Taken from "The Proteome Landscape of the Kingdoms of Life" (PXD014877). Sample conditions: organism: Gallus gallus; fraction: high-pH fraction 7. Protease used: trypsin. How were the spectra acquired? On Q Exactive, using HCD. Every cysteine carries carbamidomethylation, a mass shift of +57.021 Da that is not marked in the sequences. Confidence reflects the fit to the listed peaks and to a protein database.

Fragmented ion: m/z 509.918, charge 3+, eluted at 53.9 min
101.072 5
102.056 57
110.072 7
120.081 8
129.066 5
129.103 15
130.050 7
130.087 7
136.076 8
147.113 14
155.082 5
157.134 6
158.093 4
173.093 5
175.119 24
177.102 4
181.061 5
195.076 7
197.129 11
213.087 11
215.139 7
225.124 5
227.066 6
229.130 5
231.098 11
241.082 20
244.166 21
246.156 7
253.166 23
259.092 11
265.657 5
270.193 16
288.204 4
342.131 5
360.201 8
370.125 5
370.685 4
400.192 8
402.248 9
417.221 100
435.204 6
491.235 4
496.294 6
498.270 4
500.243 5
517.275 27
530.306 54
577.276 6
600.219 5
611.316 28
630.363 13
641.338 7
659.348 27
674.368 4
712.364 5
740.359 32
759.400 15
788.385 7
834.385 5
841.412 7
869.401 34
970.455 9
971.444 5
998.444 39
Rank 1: IRPEDEEELGNAR
Probability: 90%
Close rivals: n/a
PTMs: none | Elemental formula: C62H102N20O25 | Calculated mass: 1526.7325 Da | Cleavages seen: 10 of 12 | Measured neutral mass: 1526.732 Da
Annotation:
y1 +R	175.12
y2 +A	246.16
y3 +N	360.20
y4 +G	417.22
y5 +L	530.31
y5^2	265.66
y6 +E	659.35
y7 +E	788.39
b2 +IR	270.19
b4 +PE	496.29
b5 +D	611.32
b6 +E	740.36
b6^2	370.69
b7 +E	869.40
b7^2	435.20
b8 +E	998.44
y1-NH3	158.09
y2-NH3	229.13
y4-NH3	400.19
y6-H2O	641.34
b2-NH3	253.17
a6	712.36
a7	841.41
a8	970.46
int. EE-CO	231.10
int. EE-H2O	241.08
int. EE	259.09
int. PED	342.13
int. PEDEE	600.22
imm(E)	102.06